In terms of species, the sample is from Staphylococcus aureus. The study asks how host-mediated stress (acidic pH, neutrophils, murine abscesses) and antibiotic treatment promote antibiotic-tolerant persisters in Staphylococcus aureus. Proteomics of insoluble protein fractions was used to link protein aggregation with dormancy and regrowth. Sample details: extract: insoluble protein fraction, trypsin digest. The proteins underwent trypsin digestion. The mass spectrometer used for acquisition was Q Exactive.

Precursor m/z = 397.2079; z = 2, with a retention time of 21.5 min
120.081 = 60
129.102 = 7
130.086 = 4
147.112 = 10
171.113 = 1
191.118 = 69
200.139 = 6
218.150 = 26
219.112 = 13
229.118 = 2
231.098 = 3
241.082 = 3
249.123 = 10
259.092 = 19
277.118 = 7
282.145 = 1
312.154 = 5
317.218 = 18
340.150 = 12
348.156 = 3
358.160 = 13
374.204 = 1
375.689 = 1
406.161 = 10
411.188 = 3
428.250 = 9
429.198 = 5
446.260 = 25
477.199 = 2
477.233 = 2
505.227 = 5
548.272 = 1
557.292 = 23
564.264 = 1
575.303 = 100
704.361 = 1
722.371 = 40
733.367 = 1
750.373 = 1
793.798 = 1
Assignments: 147.112 (y1 +K) | 218.150 (y2 +A) | 317.218 (y3 +V) | 446.260 (y4 +E) | 575.303 (y5 +E) | 722.371 (y6 +F) | 219.112 (b2 +AF) | 348.156 (b3 +E) | 477.199 (b4 +E) | 129.102 (y1-H2O) | 130.086 (y1-NH3) | 200.139 (y2-H2O) | 428.250 (y4-H2O) | 557.292 (y5-H2O) | 704.361 (y6-H2O) | 191.118 (a2) | 171.113 (internal VA) | 229.118 (internal EV) | 231.098 (internal EE-CO) | 241.082 (internal EE-H2O) | 249.123 (internal FE-CO) | 259.092 (internal EE) | 277.118 (internal FE) | 340.150 (internal EEV-H2O) | 358.160 (internal EEV) | 406.161 (internal FEE) | 429.198 (internal EEVA) | 505.227 (internal FEEV) | 120.081 (imm(F))
Match: AFEEVAK (0.99)
Elemental formula: C36H56N8O12 | Calculated monoisotopic mass: 792.4018 Da | Error: -0.7 ppm | Share of listed intensity explained: 96% | Taxon: Staphylococcus aureus | Neutral mass: 792.401 Da | Order not shown by the fragments: none